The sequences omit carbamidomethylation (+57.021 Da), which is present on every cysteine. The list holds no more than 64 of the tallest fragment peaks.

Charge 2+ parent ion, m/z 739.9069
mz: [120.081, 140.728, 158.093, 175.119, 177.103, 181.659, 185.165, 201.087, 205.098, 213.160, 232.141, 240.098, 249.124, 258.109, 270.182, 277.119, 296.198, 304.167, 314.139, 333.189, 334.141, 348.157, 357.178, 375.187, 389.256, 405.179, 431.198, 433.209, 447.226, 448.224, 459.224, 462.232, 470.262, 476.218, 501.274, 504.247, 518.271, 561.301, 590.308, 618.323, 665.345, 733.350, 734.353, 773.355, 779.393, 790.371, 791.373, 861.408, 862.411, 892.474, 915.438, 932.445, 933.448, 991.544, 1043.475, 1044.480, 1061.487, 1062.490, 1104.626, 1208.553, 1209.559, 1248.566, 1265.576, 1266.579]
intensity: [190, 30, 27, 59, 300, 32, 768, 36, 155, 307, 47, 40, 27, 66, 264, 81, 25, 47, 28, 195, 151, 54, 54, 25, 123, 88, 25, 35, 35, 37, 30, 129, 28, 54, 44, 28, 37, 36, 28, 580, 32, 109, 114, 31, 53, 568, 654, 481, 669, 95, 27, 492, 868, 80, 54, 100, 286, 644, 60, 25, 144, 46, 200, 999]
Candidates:
* SSTVLVINSGSSSLK (prob. 0.90)
Modified residues: none; Molecular formula: C62H111N17O24; Theoretical neutral mass: 1477.7988 Da; Precursor mass error: +0.3 ppm; Intensity explained: 4%; Bonds covered: 5 of 14; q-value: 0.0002; Protein match: Acetate kinase (ackA, P9WQH1); Location: 2-16; Precursor neutral mass: 1477.799 Da; Residues whose order the peaks leave open: S1-V4, S9-K15
Identified fragments:
258.109: b3-H2O
357.178: b4-H2O
375.187: b4
470.262: b5-H2O
665.345: y7
779.393: y8
892.474: y9
991.544: y10
1104.626: y11
Probably co-isolated: LVGFEAAGDGVETGR, charge 2, m/z 739.37; its peaks: y1 175.119, b2 213.160, y2 232.141, b3 270.182, y3 333.189, y4 462.232, y5 561.301, y6 618.323, y7 733.350, y8 790.371, y9 861.408, y10 932.445, y11 1061.487, y12 1208.553, y13 1265.576

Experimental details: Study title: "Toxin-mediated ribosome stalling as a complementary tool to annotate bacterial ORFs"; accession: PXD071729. The biological source of the sample is Mycobacterium tuberculosis H37Rv. Enzyme used for proteolysis: trypsin. Recorded on Orbitrap Eclipse.